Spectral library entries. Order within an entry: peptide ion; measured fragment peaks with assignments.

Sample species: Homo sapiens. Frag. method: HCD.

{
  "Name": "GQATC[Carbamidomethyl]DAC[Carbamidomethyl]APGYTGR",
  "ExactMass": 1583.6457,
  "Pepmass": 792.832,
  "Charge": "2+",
  "data": [[102.055,369],[129.102,257],[136.076,223,"imm Y"],[137.116,288],[147.113,251],[155.127,222],[169.060,222,"b2-NH3"],[173.092,181,"int AT"],[175.119,210,"y1"],[186.087,572,"b2"],[187.072,161,"int DA"],[187.107,347],[203.102,223],[215.139,537],[227.066,144],[231.097,251],[241.082,200],[243.134,407],[245.077,430],[257.124,187,"b3"],[258.143,142],[276.154,142],[299.180,381],[333.186,183,"y3"],[358.160,306],[414.209,215],[427.175,353],[529.234,166],[650.326,1000,"y6"],[721.362,355,"y7"],[787.328,165],[881.388,354,"y8"],[882.404,166],[952.428,417,"y9"],[1028.391,502],[1067.460,345,"y10"],[1227.490,374,"y11"],[1243.504,146],[1328.549,155,"y12"],[1399.584,155,"y13"]]
}
Certainty: almost certain, 99%